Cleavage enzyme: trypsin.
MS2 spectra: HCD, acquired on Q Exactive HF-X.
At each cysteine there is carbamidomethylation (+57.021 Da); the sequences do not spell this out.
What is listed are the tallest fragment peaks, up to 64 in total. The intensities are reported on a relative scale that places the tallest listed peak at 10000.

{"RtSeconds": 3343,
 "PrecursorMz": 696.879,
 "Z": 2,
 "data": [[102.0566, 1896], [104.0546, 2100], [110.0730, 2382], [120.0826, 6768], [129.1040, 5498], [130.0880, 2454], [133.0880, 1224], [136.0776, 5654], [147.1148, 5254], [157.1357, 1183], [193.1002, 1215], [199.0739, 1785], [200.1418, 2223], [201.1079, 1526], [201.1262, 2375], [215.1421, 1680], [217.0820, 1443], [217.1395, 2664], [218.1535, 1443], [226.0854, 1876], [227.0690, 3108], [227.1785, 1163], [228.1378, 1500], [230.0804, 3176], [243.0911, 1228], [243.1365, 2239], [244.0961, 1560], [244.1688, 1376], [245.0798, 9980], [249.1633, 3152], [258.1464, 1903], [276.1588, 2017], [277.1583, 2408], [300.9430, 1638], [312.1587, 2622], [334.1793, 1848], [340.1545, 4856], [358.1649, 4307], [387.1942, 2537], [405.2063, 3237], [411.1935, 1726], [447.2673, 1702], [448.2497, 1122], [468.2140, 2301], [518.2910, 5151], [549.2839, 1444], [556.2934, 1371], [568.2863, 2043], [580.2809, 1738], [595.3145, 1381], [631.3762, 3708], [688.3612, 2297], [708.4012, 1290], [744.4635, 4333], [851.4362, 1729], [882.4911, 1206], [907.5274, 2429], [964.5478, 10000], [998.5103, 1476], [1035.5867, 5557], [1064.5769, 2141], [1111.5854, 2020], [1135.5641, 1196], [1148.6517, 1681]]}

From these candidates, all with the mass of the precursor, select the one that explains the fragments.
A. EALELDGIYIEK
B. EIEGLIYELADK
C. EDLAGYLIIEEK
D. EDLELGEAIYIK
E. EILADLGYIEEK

Option C. Matches (b and y ions) = 3 for A, 4 for B, 10 for C, 6 for D and 5 for E.

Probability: 0.99
Peaks accounted for:
* 147.1148 = y1
* 276.1588 = y2
* 405.2063 = y3
* 518.2910 = y4
* 631.3762 = y5
* 744.4635 = y6
* 907.5274 = y7
* 964.5478 = y8
* 1035.5867 = y9
* 245.0798 = b2
* 358.1649 = b3
* 129.1040 = y1-H2O
* 130.0880 = y1-NH3
* 258.1464 = y2-H2O
* 387.1942 = y3-H2O
* 227.0690 = b2-H2O
* 340.1545 = b3-H2O
* 411.1935 = b4-H2O
* 468.2140 = b5-H2O
* 102.0566 = a1
* 217.0820 = a2
* 688.3612 = p-NH3++
* 215.1421 = internal-IE-CO
* 227.1785 = internal-LI
* 243.1365 = internal-IE
* 249.1633 = internal-YL-CO
* 277.1583 = internal-YL
* 334.1793 = internal-GYL
* 447.2673 = internal-GYLI
* 136.0776 = Imm-Y
Likely also present: NDVDQLLFSVDK/2 at m/z 696.86, with b2 230.0804, y4 448.2497, y5 595.3145, y6 708.4012, y9 1064.5769